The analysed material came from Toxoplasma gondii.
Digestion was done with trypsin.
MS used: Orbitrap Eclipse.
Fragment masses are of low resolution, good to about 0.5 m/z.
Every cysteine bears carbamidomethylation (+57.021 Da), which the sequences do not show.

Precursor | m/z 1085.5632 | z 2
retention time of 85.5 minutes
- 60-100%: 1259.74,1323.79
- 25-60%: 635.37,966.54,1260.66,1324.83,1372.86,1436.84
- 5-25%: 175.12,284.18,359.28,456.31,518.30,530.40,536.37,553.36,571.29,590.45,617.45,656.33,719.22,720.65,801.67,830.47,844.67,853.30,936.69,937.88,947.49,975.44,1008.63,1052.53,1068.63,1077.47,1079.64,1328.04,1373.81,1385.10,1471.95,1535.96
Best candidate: YLSTAVVLPM(ox)LPSSNTASFR (prob. 0.90)
PTMs: oxidation on M10
Molecular formula: C97H156N24O30S
Precursor error: -1.0 ppm
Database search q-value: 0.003
From protein: Eukaryotic translation initiation factor 3 subunit B (TGME49_222860, A0A125YS99)
Measured neutral mass: 2169.112 Da
Order taken from the database: Y1-L2, S3-A5, P9-M10, P12-F19
Annotation: 1323.79 (y12), 1324.83 (y12 M+1), 966.54 (y9), 1436.84 (y13), 635.37 (b6), 1535.96 (y14), 947.49 (y18++), 175.12 (y1), 617.45 (b6-H2O), 844.67 (y16-H2O++), 1079.64 (y10), 719.22 (y13++), 536.37 (b5), 518.30 (b5-H2O), 1077.47 (p-NH3++)